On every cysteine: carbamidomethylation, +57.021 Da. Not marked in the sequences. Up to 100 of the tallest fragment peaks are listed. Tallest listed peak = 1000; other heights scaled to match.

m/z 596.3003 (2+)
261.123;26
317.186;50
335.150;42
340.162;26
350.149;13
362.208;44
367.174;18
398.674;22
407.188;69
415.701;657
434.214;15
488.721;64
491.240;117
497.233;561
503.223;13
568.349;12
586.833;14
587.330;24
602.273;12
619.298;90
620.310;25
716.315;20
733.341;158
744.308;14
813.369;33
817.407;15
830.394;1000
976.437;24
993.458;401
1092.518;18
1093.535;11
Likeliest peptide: VVYPNQGVCR
ID confidence: near certain
Mods: only the fixed ones | Error: -0.5 ppm | Share of listed intensity explained: 94% | Cleavages seen: 8 of 9 | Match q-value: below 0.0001 | From protein: Transcriptional regulator CarD (carD, Q1D0R2) | Position in protein: 16-25 | Observed mass: 1190.586 Da
Peaks accounted for:
261.123,int(YP)
335.150,y2
340.162,int(PNQ)
362.208,b3
367.174,y6++
407.188,y7-NH3++
415.701,y7++
434.214,y3
488.721,y8-NH3++
491.240,y4
497.233,y8++
503.223,int(YPNQ)
602.273,y5-NH3
619.298,y5
716.315,y6-NH3
733.341,y6
813.369,y7-NH3
830.394,y7
976.437,y8-NH3
993.458,y8
1092.518,y9

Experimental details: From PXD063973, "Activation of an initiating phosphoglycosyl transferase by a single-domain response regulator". Sample origin: Myxococcus xanthus DK 1622. Experimental condition: strain: DK1622 background; material: cells. Protease for the digest: trypsin. Measured on Orbitrap Exploris 480 (HCD).